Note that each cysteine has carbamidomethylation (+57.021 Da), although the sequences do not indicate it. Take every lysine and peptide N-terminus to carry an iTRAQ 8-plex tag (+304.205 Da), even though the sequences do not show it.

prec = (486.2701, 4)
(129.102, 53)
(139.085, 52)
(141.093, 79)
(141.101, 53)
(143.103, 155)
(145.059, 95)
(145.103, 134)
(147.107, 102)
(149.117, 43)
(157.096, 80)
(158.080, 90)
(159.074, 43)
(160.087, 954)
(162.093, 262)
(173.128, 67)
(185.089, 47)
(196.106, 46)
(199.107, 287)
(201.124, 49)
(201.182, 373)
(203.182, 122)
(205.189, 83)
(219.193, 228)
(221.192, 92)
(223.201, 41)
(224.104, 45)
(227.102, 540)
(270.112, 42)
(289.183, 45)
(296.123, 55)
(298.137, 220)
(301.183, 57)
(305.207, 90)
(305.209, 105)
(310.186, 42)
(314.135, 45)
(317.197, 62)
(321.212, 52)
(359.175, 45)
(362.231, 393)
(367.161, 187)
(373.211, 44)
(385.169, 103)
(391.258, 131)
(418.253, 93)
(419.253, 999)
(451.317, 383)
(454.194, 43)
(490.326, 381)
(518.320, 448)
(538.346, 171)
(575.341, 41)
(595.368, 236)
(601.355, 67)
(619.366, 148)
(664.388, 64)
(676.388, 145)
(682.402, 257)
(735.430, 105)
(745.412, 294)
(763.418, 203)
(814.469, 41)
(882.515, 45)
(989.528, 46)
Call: GGVTGSPEASISGSK, probability 99%
Precursor mass error: -5.9 ppm; Cleavages seen: 11 of 14; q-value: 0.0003; Source protein: AHNAK nucleoprotein (Ahnak, E9Q616); Location: 5499-5513; Precursor neutral mass: 1941.051 Da
Annotated peaks: 129.102 -> int GV-CO; 145.059 -> int GS; 157.096 -> int GV; 159.074 -> int TG; 173.128 -> int VT-CO; 185.089 -> int SP; 199.107 -> int PE-CO; 201.124 -> int VT; 227.102 -> int PE; 289.183 -> y3-H2O^2+; 296.123 -> int SPE-H2O; 298.137 -> int PEA; 305.209 -> whole tag; 314.135 -> int SPE; 362.231 -> b1; 385.169 -> int SPEA; 391.258 -> a2; 419.253 -> b2; 451.317 -> y1; 490.326 -> a3; 518.320 -> b3; 538.346 -> y2; 595.368 -> y3; 601.355 -> b4-H2O; 619.366 -> b4; 664.388 -> y4-H2O; 676.388 -> b5; 682.402 -> y4; 735.430 -> a6; 745.412 -> b6-H2O; 763.418 -> b6; 882.515 -> y6

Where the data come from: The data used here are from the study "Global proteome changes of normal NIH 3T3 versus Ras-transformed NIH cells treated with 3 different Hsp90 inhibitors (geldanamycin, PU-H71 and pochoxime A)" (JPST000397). The sample comes from Mus musculus. Experimental condition: material: cultured fibroblast cells; time: 24 h treatment; medium: DMEM with 10% fetal bovine serum; mixed in run: normal NIH-3T3 and Ras-transformed NIH-3T3 cells treated with vehicle (DMSO), geldanamycin, PU-H71 or pochoxime A. Digest: trypsin. The data come from TripleTOF 5600.